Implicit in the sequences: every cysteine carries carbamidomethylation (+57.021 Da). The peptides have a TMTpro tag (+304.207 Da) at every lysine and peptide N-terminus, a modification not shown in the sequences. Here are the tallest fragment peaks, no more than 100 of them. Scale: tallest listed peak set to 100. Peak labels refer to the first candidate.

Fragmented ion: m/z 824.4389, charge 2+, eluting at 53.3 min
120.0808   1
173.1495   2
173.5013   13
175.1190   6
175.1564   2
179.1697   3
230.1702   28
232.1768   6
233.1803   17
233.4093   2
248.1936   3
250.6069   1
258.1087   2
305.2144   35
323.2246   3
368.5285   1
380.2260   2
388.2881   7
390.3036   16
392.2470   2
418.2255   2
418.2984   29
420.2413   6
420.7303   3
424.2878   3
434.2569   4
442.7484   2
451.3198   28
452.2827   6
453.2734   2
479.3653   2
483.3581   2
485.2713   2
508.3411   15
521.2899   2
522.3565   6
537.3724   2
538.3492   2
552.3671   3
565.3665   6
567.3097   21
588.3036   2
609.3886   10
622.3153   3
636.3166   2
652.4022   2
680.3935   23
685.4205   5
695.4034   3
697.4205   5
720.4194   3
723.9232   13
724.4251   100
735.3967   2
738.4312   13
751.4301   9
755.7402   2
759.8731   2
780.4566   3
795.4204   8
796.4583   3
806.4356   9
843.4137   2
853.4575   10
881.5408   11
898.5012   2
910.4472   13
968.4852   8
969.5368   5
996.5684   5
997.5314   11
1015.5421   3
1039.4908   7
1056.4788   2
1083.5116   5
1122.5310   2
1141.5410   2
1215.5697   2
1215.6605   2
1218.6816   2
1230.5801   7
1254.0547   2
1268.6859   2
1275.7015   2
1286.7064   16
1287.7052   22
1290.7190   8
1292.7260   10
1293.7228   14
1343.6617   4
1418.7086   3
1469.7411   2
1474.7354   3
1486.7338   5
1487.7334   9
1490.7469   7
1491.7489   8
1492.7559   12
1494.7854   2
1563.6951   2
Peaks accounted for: y1 (451.3198), y2 (508.3411), y3 (609.3886), y4 (738.4312), y5 (853.4575), y6 (968.4852), y7 (1083.5116), y8 (1230.5801), b1 (418.2984), b2 (565.3665), b3 (680.3935), b4 (795.4204), b5 (910.4472), b6 (1039.4908), y4-H2O (720.4194), y5-H2O²⁺ (418.2255), b7-H2O (1122.5310), a1 (390.3036), a2 (537.3724), a3 (652.4022), imm(F) (120.0808), cleaved tag (305.2144)
Plausible peptides:
1. LFDDDETGK 99%
Molecular formula: C60[13C]14H116N12[15N]4O25; Calculated mass: 1646.8649 Da; Intensity explained: 33%; Backbone bonds with an ion: 8 of 8; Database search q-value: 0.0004; Measured neutral mass: 1646.863 Da; Stretches of unproven order: none

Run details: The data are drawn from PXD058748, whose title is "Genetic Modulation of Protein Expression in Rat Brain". Organism: Rattus norvegicus. The proteins underwent trypsin digestion. The instrument in this experiment was Orbitrap Fusion; ions were fragmented by HCD.